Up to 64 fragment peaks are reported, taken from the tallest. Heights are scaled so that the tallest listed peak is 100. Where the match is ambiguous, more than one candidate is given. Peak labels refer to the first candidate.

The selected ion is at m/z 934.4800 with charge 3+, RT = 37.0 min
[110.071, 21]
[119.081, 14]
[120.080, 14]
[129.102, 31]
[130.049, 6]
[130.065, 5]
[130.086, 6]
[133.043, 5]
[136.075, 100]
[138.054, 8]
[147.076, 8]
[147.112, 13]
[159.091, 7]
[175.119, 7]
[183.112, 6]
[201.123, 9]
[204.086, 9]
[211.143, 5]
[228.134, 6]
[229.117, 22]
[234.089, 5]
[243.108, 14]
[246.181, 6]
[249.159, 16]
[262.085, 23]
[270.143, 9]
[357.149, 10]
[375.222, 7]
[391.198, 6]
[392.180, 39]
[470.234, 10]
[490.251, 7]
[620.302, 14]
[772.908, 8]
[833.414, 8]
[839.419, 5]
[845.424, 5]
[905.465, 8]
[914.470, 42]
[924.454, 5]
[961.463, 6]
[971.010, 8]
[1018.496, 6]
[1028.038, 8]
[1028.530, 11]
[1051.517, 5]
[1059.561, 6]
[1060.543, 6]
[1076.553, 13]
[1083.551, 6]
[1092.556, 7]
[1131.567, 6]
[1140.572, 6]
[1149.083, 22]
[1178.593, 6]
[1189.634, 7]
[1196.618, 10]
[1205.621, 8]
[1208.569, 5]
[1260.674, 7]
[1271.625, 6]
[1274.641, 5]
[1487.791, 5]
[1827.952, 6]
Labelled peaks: 147.112 is y1; 246.181 is y2; 375.222 is y3; 490.251 is y4; 845.424 is y7; 1059.561 is y9; 1196.618 is y10; 1487.791 is y12; 772.908 is y13(2+); 1827.952 is y15; 914.470 is y15(2+); 971.010 is y16(2+); 1028.038 is y17(2+); 1149.083 is y19(2+); 1205.621 is y20(2+); 229.117 is b2; 392.180 is b3; 129.102 is y1-H2O; 130.086 is y1-NH3; 1178.593 is y10-H2O; 905.465 is y15-H2O(2+); 1083.551 is y18-NH3(2+); 1140.572 is y19-NH3(2+); 201.123 is a2; 211.143 is internal LP; 228.134 is internal IN; 243.108 is internal NQ; 357.149 is internal NQN; 391.198 is internal YIN; 470.234 is internal INQN; 110.071 is H immonium; 136.075 is Y immonium; 159.091 is W immonium
Call: IDYINQNLPWGYKHTLNQIDEVK [99%]
Modifications: none; Chemical formula: C128H193N33O38; Error: -0.1 ppm; Protein: Alpha-2-HS-glycoprotein (AHSG, P02765); Residues: 45-67; Species: Homo sapiens; Measured neutral mass: 2800.418 Da; Residues the ladder does not order: I1-D2, N5-Q6, P9-W10, Y12-K13, T15-L16, N17-I19

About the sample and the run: Source species: Homo sapiens. Experimental condition: material: urine; clinical group: healthy; extract: protein fraction (ultrafiltration retentate, digested); fraction: fraction 7-9; method: LC-MS/MS, Q Exactive. Acquired with HCD fragmentation.